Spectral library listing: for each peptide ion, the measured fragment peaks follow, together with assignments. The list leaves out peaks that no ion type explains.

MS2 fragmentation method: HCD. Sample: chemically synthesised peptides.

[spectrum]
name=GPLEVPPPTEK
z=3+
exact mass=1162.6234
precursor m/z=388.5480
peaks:
127.087 : 19% a2
129.102 : 41% y1-H2O
130.086 : 23% y1-NH3
147.112 : 57% y1
155.082 : 35% b2
197.128 : 20% internal-VP
268.166 : 33% b3
277.152 : 28% y5-H2O++
325.680 : 60% y6-H2O++
334.685 : 38% y6++
359.192 : 67% y3-H2O
397.207 : 35% b4
456.245 : 100% y4-H2O
468.283 : 49% a5
474.255 : 19% y4
496.276 : 93% b5
553.298 : 92% y5-H2O
571.306 : 26% y5
593.327 : 33% b6
650.349 : 33% y6-H2O
Match confidence: near certain

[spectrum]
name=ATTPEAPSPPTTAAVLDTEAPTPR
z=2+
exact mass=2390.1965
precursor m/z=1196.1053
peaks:
227.102 : 3% internal-PE
244.128 : 2% internal-TAA
256.129 : 3% b3-H2O
272.171 : 2% y2
298.140 : 17% internal-PEA
399.187 : 3% internal-TPEA
470.271 : 13% y4
482.224 : 8% b5-H2O
500.235 : 5% b5
541.309 : 9% y5
543.278 : 3% a6
553.260 : 26% b6-H2O
571.271 : 31% b6
668.325 : 3% b7
670.355 : 2% y6
737.349 : 8% b8-H2O
755.357 : 16% b8
771.396 : 9% y7
818.930 : 39% y16++
886.428 : 7% y8
901.960 : 3% y18-H2O++
910.971 : 48% y18++
946.490 : 19% y19++
999.512 : 12% y9
1059.538 : 100% y21++
1098.579 : 5% y10
1101.057 : 4% y22-H2O++
1110.059 : 15% y22++
1151.566 : 3% b12
1160.590 : 3% y23++
1169.614 : 6% y11
1187.096 : 12% prec-H2O++
1222.596 : 3% b13
1240.656 : 5% y12
1341.691 : 3% y13
1392.701 : 4% b15
1505.781 : 3% b16
1539.813 : 5% y15
1636.856 : 32% y16
1723.885 : 4% y17
1820.936 : 57% y18
1850.899 : 2% b19
1891.975 : 4% y19
1921.940 : 2% b20
Match confidence: near certain

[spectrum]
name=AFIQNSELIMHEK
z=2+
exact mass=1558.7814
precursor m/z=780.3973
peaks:
147.113 : 5% y1
191.118 : 9% a2
219.112 : 36% b2
242.150 : 11% internal-IQ
258.145 : 4% y2-H2O
276.155 : 12% y2
332.196 : 22% b3
413.213 : 20% y3
432.259 : 2% a4
460.254 : 9% b4
544.254 : 42% y4
574.297 : 9% b5
605.800 : 7% y10-H2O++
606.294 : 14% y10-NH3++
614.802 : 43% y10++
644.304 : 2% b6-NH3
657.336 : 17% y5
661.328 : 3% b6
662.336 : 4% y11-H2O++
662.831 : 10% y11-NH3++
671.344 : 100% y11++
707.335 : 3% b12++
744.874 : 13% y12++
770.421 : 14% y6
771.397 : 33% prec-H2O++
771.886 : 85% prec-NH3++
773.351 : 3% b7-NH3
790.369 : 4% b7
885.447 : 2% b8-H2O
886.429 : 4% b8-NH3
899.465 : 13% y7
986.498 : 27% y8
1016.543 : 15% b9
1082.517 : 3% y9-H2O
1100.537 : 50% y9
1147.569 : 7% b10
1228.598 : 40% y10
1284.648 : 11% b11
1341.680 : 11% y11
1413.686 : 6% b12
Match confidence: near certain

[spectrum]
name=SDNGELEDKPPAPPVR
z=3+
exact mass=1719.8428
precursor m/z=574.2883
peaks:
172.072 : 4% internal-NG
175.071 : 14% a2
203.066 : 32% b2
234.650 : 18% y4++
244.129 : 7% internal-DK
301.114 : 7% internal-NGE
317.109 : 6% b3
318.695 : 5% y6++
358.161 : 3% internal-LED
367.221 : 67% y7++
371.240 : 5% y3
373.172 : 3% internal-EDK
374.130 : 8% b4
431.269 : 10% y8++
468.293 : 47% y4
485.163 : 5% b5-H2O
486.146 : 13% b5-NH3
486.255 : 4% internal-LEDK
488.782 : 18% y9++
503.173 : 12% b5
506.935 : 8% y14+++
539.329 : 6% y5
543.239 : 4% b10++
544.298 : 14% y10-H2O++
553.304 : 47% y10++
568.285 : 26% prec-H2O+++
568.616 : 37% prec-NH3+++
598.245 : 3% b6-H2O
599.230 : 6% b6-NH3
609.845 : 100% y11++
616.257 : 6% b6
627.286 : 3% b12++
636.383 : 45% y6
665.363 : 4% y12-H2O++
674.367 : 21% y12++
702.878 : 67% y13++
728.273 : 3% b7-NH3
733.436 : 41% y7
745.300 : 3% b7
751.388 : 14% y14-NH3++
759.899 : 79% y14++
808.900 : 5% y15-NH3++
817.413 : 9% y15++
860.329 : 4% b8
988.421 : 8% b9
Match confidence: near certain